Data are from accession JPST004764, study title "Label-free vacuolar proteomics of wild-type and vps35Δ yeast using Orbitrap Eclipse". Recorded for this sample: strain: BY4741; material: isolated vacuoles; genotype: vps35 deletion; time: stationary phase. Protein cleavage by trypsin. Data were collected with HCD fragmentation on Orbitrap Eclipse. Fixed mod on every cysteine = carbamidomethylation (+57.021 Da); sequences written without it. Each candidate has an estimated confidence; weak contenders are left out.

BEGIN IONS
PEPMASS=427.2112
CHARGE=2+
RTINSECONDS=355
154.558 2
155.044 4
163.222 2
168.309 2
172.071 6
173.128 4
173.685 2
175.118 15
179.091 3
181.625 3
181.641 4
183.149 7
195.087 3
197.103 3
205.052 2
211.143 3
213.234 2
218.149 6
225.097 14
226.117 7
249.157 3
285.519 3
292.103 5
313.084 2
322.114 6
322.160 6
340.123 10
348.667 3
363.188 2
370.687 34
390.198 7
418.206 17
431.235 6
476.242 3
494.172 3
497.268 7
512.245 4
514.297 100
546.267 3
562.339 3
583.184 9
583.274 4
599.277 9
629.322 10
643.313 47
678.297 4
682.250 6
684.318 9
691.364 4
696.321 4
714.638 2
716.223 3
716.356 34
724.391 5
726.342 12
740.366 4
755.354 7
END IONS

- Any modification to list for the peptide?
  No, nothing to report.

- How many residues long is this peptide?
  It has 7 residues.

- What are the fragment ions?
  175.118 (y1 +R); 514.297 (y4 +PLE); 629.322 (y5 +D); 716.356 (y6 +S); 225.097 (b2 +HS); 340.123 (b3 +D); 497.268 (y4-NH3); 322.114 (b3-H2O); 197.103 (a2); 418.206 (parent-H2O^2); 183.149 (int PL-CO); 211.143 (int PL)

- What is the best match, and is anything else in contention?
  HSDPLER 0.98

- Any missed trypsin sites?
  None present.

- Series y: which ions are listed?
  y1, y4, y5 and y6.